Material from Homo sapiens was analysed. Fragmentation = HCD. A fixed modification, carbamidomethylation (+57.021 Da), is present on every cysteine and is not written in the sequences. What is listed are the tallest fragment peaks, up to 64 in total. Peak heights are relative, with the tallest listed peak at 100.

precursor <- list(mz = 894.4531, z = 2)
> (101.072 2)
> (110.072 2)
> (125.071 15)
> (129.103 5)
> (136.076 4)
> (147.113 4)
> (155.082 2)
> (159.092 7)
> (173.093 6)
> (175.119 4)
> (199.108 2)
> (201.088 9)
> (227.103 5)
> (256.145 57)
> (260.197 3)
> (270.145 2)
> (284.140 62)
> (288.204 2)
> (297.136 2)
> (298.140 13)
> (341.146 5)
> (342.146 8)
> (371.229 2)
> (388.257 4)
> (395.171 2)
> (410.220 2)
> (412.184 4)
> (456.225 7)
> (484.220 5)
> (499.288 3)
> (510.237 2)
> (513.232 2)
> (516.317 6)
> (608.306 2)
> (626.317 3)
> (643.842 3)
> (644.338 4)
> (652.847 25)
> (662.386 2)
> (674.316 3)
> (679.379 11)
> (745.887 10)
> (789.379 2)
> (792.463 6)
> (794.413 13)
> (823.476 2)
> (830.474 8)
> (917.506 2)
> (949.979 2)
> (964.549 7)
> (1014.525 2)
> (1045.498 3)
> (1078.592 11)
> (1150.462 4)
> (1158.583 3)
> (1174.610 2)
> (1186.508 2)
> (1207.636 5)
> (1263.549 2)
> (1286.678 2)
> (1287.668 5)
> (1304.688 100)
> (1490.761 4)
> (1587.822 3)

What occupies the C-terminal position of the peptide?
The residue is lysine (K).

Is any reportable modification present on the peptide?
No, there is none to report.

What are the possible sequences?
#1 AEPWPENATLYQQLK (prob. 99%)

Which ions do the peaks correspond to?
y11 at 1304.688, int PW at 284.140, int PW-CO at 256.145, y11(2+) at 652.847, b3 at 298.140, y13(2+) at 794.413, y5 at 679.379, y9 at 1078.592, y12(2+) at 745.887, b2 at 201.088, a4 at 456.225, y8 at 964.549, immonium W at 159.092, y6 at 792.463, y4 at 516.317, a2 at 173.093, int EP at 227.103, y1-H2O at 129.103, b4 at 484.220, y11-NH3 at 1287.668, int PEN at 341.146, y10 at 1207.636, y3 at 388.257, int PENA at 412.184, y11-NH3(2+) at 644.338, y1 at 147.113, y12 at 1490.761, immonium Y at 136.076, y13 at 1587.822, y2 at 260.197, int PENATL at 626.317, y11-H2O(2+) at 643.842, y4-NH3 at 499.288, int EP-CO at 199.108, a3 at 270.145, y11-H2O at 1286.678, int PENAT at 513.232, int EPWP at 510.237, y3-NH3 at 371.229, immonium Q at 101.072
Probable second peptide in the scan: VTTEIQLPSQSPVEEQSPASLSSLR/3 at m/z 895.13, with y1 at 175.119, y2 at 288.204, y6 at 662.386, y8 at 830.474, y9 at 917.506, y11 at 1174.610